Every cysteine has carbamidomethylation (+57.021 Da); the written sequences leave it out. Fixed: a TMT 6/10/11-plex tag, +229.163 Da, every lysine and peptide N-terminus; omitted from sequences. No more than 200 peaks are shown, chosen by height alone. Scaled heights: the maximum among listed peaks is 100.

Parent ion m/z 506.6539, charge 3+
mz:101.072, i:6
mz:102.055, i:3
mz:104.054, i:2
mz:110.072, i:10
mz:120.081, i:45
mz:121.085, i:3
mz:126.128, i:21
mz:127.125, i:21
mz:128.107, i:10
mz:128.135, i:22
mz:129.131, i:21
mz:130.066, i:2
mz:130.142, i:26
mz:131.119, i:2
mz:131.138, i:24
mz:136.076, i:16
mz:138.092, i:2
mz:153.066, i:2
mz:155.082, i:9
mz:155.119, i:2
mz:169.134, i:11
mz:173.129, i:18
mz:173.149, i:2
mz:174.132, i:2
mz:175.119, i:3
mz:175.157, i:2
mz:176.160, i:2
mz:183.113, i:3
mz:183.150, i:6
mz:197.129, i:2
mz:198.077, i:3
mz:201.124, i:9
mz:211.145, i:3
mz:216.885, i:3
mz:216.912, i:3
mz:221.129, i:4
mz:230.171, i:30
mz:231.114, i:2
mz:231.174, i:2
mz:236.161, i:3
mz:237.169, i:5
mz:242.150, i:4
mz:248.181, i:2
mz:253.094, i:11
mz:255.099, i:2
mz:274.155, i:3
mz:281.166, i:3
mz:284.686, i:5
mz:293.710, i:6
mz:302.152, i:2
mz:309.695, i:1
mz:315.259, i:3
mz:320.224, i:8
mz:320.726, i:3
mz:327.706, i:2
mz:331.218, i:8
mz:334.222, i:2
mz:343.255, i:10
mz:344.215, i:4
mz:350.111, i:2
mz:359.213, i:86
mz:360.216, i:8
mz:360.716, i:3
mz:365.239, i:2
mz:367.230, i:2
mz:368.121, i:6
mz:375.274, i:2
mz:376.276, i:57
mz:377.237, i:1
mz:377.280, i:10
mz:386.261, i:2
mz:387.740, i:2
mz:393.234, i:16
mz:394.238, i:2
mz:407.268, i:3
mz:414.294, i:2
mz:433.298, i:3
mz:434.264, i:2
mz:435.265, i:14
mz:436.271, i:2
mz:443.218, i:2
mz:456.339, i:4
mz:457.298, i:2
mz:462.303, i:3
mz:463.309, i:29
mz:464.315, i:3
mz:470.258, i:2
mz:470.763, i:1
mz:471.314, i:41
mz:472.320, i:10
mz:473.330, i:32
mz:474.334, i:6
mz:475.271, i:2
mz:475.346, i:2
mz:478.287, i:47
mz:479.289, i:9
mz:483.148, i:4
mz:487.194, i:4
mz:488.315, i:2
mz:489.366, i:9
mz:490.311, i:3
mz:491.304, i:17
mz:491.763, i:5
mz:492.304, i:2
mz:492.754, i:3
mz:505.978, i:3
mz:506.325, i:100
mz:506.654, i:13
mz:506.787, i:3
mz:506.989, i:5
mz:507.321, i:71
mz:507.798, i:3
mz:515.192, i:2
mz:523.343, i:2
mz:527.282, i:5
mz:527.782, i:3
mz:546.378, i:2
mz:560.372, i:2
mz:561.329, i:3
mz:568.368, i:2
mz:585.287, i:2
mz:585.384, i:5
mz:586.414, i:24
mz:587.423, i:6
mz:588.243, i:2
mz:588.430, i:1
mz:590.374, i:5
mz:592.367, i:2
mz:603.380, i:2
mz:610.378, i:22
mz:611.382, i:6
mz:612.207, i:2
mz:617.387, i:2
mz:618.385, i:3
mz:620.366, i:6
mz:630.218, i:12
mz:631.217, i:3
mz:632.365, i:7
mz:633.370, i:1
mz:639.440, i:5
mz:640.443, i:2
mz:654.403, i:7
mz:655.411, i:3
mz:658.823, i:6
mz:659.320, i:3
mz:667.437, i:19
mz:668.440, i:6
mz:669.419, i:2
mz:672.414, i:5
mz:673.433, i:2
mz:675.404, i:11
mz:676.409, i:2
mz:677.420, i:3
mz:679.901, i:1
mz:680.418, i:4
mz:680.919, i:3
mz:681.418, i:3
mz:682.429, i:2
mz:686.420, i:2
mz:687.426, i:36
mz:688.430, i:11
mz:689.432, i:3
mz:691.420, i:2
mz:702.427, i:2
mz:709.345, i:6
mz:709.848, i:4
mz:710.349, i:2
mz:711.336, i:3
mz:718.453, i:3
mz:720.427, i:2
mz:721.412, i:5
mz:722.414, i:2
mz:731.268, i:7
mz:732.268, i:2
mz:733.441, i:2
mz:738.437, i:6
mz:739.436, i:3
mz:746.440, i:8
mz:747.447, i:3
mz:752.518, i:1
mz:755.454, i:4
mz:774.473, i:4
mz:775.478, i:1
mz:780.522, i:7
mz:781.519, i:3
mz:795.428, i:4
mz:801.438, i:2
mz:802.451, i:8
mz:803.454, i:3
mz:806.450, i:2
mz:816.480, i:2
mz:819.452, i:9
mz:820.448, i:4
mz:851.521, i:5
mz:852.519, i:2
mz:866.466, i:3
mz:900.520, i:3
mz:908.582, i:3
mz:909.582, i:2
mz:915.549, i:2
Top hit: LQPVLQFSK (0.99)
Modifications: only the fixed ones
Formula: C66[13C]8H122N14[15N]2O17
Cleavages seen: 8 of 8
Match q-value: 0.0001
Protein match: Spastin (Spast, A0A0G2K590)
Protein positions: 195-203
Protein's organism: Rattus norvegicus
Measured neutral mass: 1516.940 Da
Stretches of unproven order: none
Annotated peaks: 376.276 y1, 463.309 y2, 610.378 y3, 738.437 y4, 851.521 y5, 343.255 b1, 471.314 b2, 568.368 b3, 667.437 b4, 780.522 b5, 908.582 b6, 592.367 y3-H2O, 720.427 y4-H2O, 721.412 y4-NH3, 315.259 a1, 639.440 a4, 506.654 p³⁺, 101.072 immonium Q, 120.081 immonium F, 230.171 whole tag, 126.128 tag reporter, 127.125 tag reporter, 128.135 tag reporter, 129.131 tag reporter, 130.142 tag reporter, 131.138 tag reporter, 121.085 immonium F M+1, 231.174 whole tag M+1, 377.280 y1 M+1, 464.315 y2 M+1, 472.320 b2 M+1, 506.989 p³⁺ M+1, 611.382 y3 M+1, 640.443 a4 M+1, 668.440 b4 M+1, 722.414 y4-NH3 M+1, 739.436 y4 M+1, 781.519 b5 M+1, 852.519 y5 M+1, 909.582 b6 M+1

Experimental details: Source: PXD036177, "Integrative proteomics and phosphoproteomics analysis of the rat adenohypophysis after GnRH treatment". Organism(s): Rattus norvegicus. Recorded for this sample: material: adenohypophysis; multiplexed conditions: negative control and GnRH (gonadorelin) treated. The peptides come from proteins digested with trypsin. MS/MS on Q Exactive HF, fragmentation by HCD.